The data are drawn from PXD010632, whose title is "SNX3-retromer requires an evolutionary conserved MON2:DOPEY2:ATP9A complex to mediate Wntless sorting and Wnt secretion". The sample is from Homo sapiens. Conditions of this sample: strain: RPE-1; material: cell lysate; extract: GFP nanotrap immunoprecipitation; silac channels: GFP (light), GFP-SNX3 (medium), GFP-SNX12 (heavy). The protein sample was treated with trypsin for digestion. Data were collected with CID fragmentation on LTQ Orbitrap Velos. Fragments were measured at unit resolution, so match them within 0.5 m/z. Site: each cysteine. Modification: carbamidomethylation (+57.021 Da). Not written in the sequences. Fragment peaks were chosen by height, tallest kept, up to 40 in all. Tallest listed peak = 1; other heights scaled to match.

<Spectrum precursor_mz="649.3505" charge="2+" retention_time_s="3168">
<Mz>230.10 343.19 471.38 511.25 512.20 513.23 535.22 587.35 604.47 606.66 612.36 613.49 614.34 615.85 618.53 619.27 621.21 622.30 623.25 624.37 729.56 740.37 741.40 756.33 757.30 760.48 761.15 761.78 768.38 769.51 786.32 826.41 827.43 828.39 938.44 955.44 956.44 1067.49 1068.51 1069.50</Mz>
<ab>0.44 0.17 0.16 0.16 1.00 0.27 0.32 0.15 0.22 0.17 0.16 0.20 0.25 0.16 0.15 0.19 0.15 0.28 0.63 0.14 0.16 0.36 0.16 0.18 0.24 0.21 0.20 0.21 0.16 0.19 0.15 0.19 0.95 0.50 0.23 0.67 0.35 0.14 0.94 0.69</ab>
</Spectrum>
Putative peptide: TQIQSVEPYTK(+4)
Probability: 0.99
PTMs: a SILAC label on K11; Cleavages seen: 5 of 10; From protein: Signal transducer and activator of transcription 3 (STAT3, P40763); Protein positions: 632-642; Measured neutral mass: 1296.686 Da; Order taken from the database: T1-Q2, V6-E7, P8-K11
Peak assignments: 230.10 -> b2, 343.19 -> b3, 512.20 -> y4, 513.23 -> y4 13C, 535.22 -> y9(2+), 740.37 -> y6, 741.40 -> y6 13C, 768.38 -> b7-H2O, 786.32 -> b7, 827.43 -> y7, 828.39 -> y7 13C, 938.44 -> y8-NH3, 955.44 -> y8, 956.44 -> y8 13C, 1068.51 -> y9, 1069.50 -> y9 13C